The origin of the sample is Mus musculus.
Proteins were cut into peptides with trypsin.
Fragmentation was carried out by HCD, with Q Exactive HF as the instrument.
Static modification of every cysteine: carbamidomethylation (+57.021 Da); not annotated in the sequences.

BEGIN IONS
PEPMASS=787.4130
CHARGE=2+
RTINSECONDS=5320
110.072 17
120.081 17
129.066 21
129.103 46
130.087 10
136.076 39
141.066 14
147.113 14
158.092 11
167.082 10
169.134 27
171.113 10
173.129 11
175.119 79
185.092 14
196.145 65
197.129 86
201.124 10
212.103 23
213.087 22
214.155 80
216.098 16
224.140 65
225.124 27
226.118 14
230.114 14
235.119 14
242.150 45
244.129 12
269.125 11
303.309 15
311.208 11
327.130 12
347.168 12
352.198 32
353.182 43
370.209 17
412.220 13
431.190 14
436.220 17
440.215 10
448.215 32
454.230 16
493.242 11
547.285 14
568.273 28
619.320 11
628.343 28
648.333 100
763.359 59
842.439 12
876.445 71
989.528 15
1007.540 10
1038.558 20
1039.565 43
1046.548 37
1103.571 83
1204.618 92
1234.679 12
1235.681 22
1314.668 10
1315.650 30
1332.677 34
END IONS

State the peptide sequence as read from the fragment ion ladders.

Precursor m/z 787.4130 at 2+ works out to 1572.811 Da neutral mass.

y ions read from the C-terminal end; the starting point is water plus a proton (19.018):
y1 175.119: +156.101 = R
y3 347.168: +172.049 = a gap that may be D + G (this step gives no order)
y4 448.215: +101.047 = T
y5 547.285: +99.070 = V
y6 648.333: +101.048 = T
y7 763.359: +115.026 = D
y8 876.445: +113.086 = L/I
y9 989.528: +113.083 = L/I
y10 1046.548: +57.020 = G
y11 1103.571: +57.023 = G
y12 1204.618: +101.047 = T
y13 1332.677: +128.059 = Q
The last y ion falls 241.14 short of MH+, which corresponds to a gap that may be L/I + Q (this step gives no order)

Take a proton (1.007) as the start and read the b series from the N-terminus:
b2 242.150: +241.143 = a gap that may be L/I + Q (this step gives no order)
b3 370.209: +128.059 = Q

Together the steps give <241.143>QTGGLLDTVT<172.049>R, with each open stretch written as its mass. Leu and Ile weigh the same, so both are written L.

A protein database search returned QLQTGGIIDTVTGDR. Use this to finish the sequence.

241.143 = QL (calculated 241.143)
172.049 = GD (calculated 172.048)
Total: 1572.811 Da calculated, 1572.811 Da from the precursor.

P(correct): 99%
Fragment ions: 158.092 [y1-NH3] | 171.113 [int GI] | 173.129 [int TV-CO] | 175.119 [y1] | 201.124 [int TV] | 212.103 [int QT-H2O] | 214.155 [a2] | 216.098 [int TGG] | 224.140 [b2-H2O] | 225.124 [b2-NH3] | 230.114 [int QT] | 242.150 [b2] | 347.168 [y3] | 352.198 [b3-H2O] | 353.182 [b3-NH3] | 370.209 [b3] | 431.190 [y4-NH3] | 448.215 [y4] | 454.230 [b4-NH3] | 547.285 [y5] | 568.273 [b6-NH3] | 648.333 [y6] | 763.359 [y7] | 876.445 [y8] | 989.528 [y9] | 1046.548 [y10] | 1103.571 [y11] | 1204.618 [y12] | 1314.668 [y13-H2O] | 1315.650 [y13-NH3] | 1332.677 [y13]